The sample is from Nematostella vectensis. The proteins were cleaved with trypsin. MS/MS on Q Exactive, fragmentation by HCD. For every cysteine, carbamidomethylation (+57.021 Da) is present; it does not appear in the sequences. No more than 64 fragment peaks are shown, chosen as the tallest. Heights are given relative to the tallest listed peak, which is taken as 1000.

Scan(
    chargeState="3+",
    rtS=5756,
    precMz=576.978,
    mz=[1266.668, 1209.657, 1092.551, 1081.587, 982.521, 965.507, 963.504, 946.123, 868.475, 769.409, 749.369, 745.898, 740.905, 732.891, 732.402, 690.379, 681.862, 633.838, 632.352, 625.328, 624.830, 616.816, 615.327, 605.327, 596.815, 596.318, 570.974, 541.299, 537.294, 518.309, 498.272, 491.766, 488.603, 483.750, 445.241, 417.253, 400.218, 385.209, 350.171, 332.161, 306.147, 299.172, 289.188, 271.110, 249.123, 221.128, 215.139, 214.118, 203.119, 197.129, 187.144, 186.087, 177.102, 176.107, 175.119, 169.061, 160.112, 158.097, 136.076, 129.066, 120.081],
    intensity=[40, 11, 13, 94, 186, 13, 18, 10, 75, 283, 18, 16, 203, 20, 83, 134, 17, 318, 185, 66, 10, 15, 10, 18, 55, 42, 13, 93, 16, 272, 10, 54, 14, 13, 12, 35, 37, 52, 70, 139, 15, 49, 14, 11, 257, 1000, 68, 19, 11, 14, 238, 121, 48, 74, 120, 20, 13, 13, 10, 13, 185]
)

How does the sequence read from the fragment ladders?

The 3+ precursor ion, m/z 576.978, has neutral mass 1727.912 Da.

The y series is read from the C-terminus and starts from water plus a proton (19.018):
y1 175.119: +156.101 = R
y 518.309: +343.190 = unidentified residues
y 632.352: +114.043 = N
y 769.409: +137.057 = H
y 868.475: +99.066 = V
y 982.521: +114.046 = N
y 1081.587: +99.066 = V
y 1209.657: +128.070 = Q
y 1266.668: +57.011 = G
Mass difference, last y ion to MH+: 462.25 = unidentified residues

b ions, from the N-terminus, starting at a proton (1.007):
b2 249.123: +248.116 = perhaps F + T (order unknown)
b3 350.171: +101.048 = T

Across the two ladders, b 350.171 to the complement of y 1266.668: 113.09 = L/I

Reading, N- to C-terminus: [gap 248.116]TLGQVNVHN[gap 343.190]R (unresolved stretches are given as masses). Leu and Ile weigh the same, so both are written L.

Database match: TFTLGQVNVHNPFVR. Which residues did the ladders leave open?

- TF: calculated 248.116, observed 248.116
- PFV: calculated 343.190, observed 343.190
Total: 1727.911 Da calculated, 1727.912 Da from the precursor.

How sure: almost certain
Peak labels: 221.128 is a2, 633.838 is y11^2, 769.409 is y6, 518.309 is y4, 249.123 is b2, 187.144 is internal TL-CO, 740.905 is y13^2, 982.521 is y8, 120.081 is imm F, 632.352 is y5, 332.161 is b3-H2O, 690.379 is y12^2, 186.087 is internal GQ, 175.119 is y1, 1081.587 is y9, 541.299 is y9^2, 868.475 is y7, 350.171 is b3, 215.139 is internal TL, 625.328 is y11-NH3^2, 596.815 is y10-NH3^2, 491.766 is y8^2, 385.209 is y6^2, 299.172 is internal LGQ, 1266.668 is y11, 400.218 is internal TLGQ, 214.118 is internal VN, 605.327 is y10^2, 681.862 is y12-NH3^2, 197.129 is internal TL-H2O, 570.974 is precursor-H2O^3, 445.241 is b4-H2O, 1209.657 is y10, 615.327 is y5-NH3